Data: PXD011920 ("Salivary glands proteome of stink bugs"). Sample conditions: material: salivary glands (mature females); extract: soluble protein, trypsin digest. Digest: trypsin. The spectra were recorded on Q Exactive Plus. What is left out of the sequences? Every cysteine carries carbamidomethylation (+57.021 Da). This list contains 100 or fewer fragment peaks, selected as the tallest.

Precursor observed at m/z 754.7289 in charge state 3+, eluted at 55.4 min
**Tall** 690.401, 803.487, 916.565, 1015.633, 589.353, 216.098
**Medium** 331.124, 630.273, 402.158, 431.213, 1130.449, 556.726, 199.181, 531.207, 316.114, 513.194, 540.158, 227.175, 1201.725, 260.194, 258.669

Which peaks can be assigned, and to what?
260.194 -> y2 +LK, 589.353 -> y5 +SEI, 690.401 -> y6 +T, 803.487 -> y7 +I, 916.565 -> y8 +L, 1015.633 -> y9 +V, 1201.725 -> y11 +SV, 216.098 -> b2 +SQ, 331.124 -> b3 +D, 402.158 -> b4 +A, 531.207 -> b5 +E, 630.273 -> b6 +V, 513.194 -> b5-H2O, 1130.449 -> b12-H2O, 199.181 -> int(LI-CO), 227.175 -> int(LI), 316.114 -> int(DAE), 431.213 -> int(ITSE)

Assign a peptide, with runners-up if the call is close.
SQDAEVGDGTTSVVLITSEILK
Assignment confidence: 99%

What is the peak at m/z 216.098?
The peak at m/z 216.098 is b2: the first 2 residues (SQ), charge 1+.

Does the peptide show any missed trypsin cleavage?
No, none.

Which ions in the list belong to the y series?
y2, y5, y6, y7, y8, y9 and y11.

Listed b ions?
b2, b3, b4, b5 and b6.